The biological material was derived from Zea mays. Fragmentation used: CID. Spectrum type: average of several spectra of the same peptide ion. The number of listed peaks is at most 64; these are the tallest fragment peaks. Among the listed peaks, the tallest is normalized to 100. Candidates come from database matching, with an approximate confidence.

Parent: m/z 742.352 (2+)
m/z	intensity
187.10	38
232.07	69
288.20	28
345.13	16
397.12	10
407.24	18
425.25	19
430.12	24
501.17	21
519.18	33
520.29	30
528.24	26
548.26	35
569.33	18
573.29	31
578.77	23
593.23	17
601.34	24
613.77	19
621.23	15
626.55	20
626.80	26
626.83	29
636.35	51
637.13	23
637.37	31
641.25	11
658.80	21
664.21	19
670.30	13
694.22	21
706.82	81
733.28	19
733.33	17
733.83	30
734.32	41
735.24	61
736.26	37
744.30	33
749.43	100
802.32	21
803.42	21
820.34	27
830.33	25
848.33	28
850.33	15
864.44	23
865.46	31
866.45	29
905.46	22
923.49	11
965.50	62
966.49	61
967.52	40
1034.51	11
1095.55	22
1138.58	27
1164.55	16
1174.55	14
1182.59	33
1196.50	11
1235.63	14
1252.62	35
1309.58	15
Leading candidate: AC[Carbamidomethyl]ASETDLPNHIR, 0.99
Monoisotopic mass: 1482.6885 Da; Matched intensity: 46%; Backbone bonds with an ion: 9 of 12; Order not shown by the fragments: A3-E5, P9-N10
Explained peaks:
187.10	38	?
232.07	69	b2
288.20	28	y2
345.13	16	?
397.12	10	?
407.24	18	?
425.25	19	y3
430.12	24	?
501.17	21	b5-H2O
519.18	33	b5
520.29	30	?
528.24	26	?
548.26	35	?
569.33	18	?
573.29	31	?
578.77	23	?
593.23	17	?
601.34	24	?
613.77	19	?
621.23	15	?
626.55	20	?
626.80	26	?
626.83	29	y11 2+
636.35	51	y5
637.13	23	?
637.37	31	?
641.25	11	?
658.80	21	?
664.21	19	?
670.30	13	?
694.22	21	?
706.82	81	y12 2+
733.28	19	?
733.33	17	parent-H2O 2+
733.83	30	parent-NH3 2+
734.32	41	parent-NH3 2+ iso1
735.24	61	b7
736.26	37	?
744.30	33	?
749.43	100	y6
802.32	21	?
803.42	21	?
820.34	27	a8
830.33	25	b8-H2O
848.33	28	b8
850.33	15	?
864.44	23	y7
865.46	31	?
866.45	29	?
905.46	22	?
923.49	11	?
965.50	62	y8
966.49	61	?
967.52	40	?
1034.51	11	?
1095.55	22	?
1138.58	27	?
1164.55	16	y10-NH3
1174.55	14	?
1182.59	33	?
1196.50	11	b11
1235.63	14	y11-NH3
1252.62	35	y11
1309.58	15	b12